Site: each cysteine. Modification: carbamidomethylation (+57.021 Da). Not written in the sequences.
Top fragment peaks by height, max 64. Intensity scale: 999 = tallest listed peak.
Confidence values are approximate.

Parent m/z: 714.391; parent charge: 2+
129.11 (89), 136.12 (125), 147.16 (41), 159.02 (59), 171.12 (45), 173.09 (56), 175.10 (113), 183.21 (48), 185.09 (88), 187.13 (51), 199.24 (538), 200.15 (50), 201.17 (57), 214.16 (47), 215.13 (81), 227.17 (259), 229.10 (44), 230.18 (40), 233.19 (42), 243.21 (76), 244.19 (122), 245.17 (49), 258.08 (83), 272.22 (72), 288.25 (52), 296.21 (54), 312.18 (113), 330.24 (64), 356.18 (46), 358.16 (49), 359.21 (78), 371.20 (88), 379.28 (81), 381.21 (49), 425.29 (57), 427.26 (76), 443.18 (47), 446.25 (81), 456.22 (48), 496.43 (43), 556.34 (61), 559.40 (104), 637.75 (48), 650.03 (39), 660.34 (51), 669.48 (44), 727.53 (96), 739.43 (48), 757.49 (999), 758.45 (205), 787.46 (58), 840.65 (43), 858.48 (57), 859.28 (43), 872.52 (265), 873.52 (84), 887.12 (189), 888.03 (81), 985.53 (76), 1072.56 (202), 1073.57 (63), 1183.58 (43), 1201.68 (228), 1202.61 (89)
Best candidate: LLESLDPTLSSPR
ID confidence: 99%
Other possibilities: nothing close
Modified residues: none
Neutral mass: 1426.767 Da
Residues the ladder does not order: none
Fragment assignments: {"y1+": 175.10, "a2+": 199.24, "b2+": 227.17, "y2+": 272.22, "b3+": 356.18, "y3+": 359.21, "y7++": 379.28, "b4-H2O+": 425.29, "b4+": 443.18, "y4+": 446.25, "b5+": 556.34, "y5+": 559.40, "y6+": 660.34, "y7-H2O+": 739.43, "y7+": 757.49, "y7+ M+1": 758.45, "y8+": 872.52, "y8+ M+1": 873.52, "y9+": 985.53, "y10+": 1072.56, "y10+ M+1": 1073.57, "y11-H2O+": 1183.58, "y11+": 1201.68, "y11+ M+1": 1202.61}

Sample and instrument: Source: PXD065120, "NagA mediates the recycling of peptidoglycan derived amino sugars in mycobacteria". Organism(s): Mycolicibacterium smegmatis. Digestion enzyme: trypsin. The data come from Orbitrap Fusion. MS2 resolution: low (0.5 m/z tolerance).